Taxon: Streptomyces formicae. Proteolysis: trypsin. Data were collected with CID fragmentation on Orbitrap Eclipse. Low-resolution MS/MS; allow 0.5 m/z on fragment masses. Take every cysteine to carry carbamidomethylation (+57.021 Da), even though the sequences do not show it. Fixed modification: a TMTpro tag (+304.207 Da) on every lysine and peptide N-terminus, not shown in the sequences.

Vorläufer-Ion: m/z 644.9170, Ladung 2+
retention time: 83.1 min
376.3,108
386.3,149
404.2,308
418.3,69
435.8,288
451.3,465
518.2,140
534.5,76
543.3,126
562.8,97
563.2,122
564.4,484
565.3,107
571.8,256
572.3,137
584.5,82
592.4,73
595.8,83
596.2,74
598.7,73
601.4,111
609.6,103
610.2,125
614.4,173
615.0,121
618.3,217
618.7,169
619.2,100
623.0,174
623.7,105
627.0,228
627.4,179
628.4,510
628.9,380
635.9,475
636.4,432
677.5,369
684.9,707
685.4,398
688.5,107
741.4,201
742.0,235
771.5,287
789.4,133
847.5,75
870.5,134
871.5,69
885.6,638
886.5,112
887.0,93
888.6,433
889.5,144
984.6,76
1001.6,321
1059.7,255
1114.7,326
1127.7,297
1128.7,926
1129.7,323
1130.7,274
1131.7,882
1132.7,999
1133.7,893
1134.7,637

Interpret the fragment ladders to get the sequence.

From precursor m/z 644.9170 and charge 2+, the neutral mass comes to 1287.819 Da.

b ions: N-terminus first, starting mass one proton (1.007):
b1 404.2: +403.2 = V with the terminal +304.21
b2 518.2: +114.0 = N
b4 688.5: +170.3 = a gap that could be A + V, or G + L/I
b5 789.4: +100.9 = T
b6 888.6: +99.2 = V
b7 1001.6: +113.0 = L/I
b8 1114.7: +113.1 = L/I
From the final b ion to the full peptide (MH+, water subtracted): 156.1 = R

That gives VN{170.3}TVLLR; these steps do not settle the rest. Each L may be isoleucine.

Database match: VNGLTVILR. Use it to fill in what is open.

GL weighs 170.106, for the gap of 170.3.
Total: 1287.820 Da calculated, 1287.819 Da from the precursor.

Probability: 0.99
Identified fragments: 601.4 = y(5); 386.3 = y(7)^2; 885.6 = y(8); 404.2 = b(1); 518.2 = b(2); 688.5 = b(4); 789.4 = b(5); 888.6 = b(6); 1001.6 = b(7); 1114.7 = b(8); 870.5 = b(6)-H2O; 984.6 = b(7)-NH3; 376.3 = a(1); 771.5 = y(7) or b(5)-H2O; 635.9 = p-H2O^2; 886.5 = y(8)+i; 889.5 = b(6)+i